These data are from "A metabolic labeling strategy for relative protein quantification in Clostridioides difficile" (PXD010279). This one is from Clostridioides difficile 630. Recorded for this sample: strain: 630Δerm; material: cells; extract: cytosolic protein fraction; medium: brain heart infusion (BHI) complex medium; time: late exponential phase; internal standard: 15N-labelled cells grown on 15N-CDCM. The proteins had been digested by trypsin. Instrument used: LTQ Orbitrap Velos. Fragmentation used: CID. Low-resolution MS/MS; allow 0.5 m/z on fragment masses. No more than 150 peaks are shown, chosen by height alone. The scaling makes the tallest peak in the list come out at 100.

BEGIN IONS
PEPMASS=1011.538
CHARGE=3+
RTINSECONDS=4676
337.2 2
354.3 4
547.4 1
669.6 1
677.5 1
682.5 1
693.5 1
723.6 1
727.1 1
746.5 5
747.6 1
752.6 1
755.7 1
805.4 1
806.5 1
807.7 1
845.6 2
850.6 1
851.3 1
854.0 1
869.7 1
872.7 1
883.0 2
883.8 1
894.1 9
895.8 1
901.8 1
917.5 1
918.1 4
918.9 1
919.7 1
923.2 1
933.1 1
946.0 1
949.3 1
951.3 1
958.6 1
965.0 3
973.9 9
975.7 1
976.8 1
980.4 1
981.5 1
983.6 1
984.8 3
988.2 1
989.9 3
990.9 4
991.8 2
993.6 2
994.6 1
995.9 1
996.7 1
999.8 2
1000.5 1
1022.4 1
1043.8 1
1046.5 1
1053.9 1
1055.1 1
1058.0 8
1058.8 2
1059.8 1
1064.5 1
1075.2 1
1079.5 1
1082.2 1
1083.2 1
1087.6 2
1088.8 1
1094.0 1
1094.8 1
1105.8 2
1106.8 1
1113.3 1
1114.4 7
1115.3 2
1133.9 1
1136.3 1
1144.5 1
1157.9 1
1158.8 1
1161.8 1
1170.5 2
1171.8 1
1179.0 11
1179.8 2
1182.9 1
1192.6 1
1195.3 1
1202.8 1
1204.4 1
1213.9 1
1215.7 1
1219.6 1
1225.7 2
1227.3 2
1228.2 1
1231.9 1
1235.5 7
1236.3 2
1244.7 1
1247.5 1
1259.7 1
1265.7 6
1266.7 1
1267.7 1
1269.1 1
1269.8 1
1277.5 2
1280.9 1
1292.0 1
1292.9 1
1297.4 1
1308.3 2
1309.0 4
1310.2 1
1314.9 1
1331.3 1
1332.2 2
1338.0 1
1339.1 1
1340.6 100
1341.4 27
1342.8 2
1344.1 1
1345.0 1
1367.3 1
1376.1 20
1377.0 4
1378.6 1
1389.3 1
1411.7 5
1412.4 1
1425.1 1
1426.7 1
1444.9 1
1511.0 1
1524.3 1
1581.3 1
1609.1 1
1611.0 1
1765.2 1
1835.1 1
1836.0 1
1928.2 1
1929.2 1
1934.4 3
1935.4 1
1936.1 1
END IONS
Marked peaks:
y6 746.5
y19++ 1058.0
y20++ +I 1114.4
y21++ +E 1179.0
y22++ +L 1235.5
y24++ +PI 1340.6
y24+++ 894.1
y25++ +A 1376.1
y26++ +A 1411.7
b4 354.3
b4-NH3 337.2
b19++ or y27+++ 973.9
y6 isotope 747.6
Peptide: NPAAPILEIADYGVVGDLHEIVPM(ox)LIEK [very high]
Modified residues: oxidation on M24
Cleavages seen: 8 of 27
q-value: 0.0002
Source protein: Alpha-subunit of electron transfer flavoprotein (etfA1, Q188I8)
Position in protein: 305-332